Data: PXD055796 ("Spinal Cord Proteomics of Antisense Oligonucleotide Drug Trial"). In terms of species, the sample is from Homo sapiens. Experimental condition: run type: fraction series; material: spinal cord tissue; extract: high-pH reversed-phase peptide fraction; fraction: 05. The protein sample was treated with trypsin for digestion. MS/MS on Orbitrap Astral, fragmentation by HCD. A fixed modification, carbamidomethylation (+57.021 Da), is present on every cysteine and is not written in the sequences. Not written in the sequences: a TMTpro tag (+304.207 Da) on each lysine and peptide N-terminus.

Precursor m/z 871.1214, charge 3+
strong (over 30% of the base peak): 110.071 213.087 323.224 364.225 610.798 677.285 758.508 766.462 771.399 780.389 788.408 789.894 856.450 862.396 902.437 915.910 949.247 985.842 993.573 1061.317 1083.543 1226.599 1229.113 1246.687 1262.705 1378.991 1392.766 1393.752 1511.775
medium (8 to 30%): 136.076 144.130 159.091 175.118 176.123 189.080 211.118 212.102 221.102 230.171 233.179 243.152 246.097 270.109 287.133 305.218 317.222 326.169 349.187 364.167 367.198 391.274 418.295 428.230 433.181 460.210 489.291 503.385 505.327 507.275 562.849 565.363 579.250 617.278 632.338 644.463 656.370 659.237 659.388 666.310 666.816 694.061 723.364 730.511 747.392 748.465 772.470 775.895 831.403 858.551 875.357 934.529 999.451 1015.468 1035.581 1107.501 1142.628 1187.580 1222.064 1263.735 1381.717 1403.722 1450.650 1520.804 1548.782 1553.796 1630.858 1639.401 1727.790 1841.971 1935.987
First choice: GFFDPNTHENLTYLQLLER - 0.90
Modified residues: only the fixed ones | Bonds covered: 8 of 18 | Neutral mass: 2610.342 Da
Assigned peaks: 110.071: imm H; 136.076: imm Y; 175.118: y1; 287.133: y2-NH3; 579.250: internal PNTHE; 610.798: b8++; 656.370: b3; 666.310: b9-H2O++; 666.816: b9-NH3++; 771.399: b4; 934.529: y7; 1035.581: y8; 1083.543: b7; 1262.705: y10; 1511.775: y12-NH3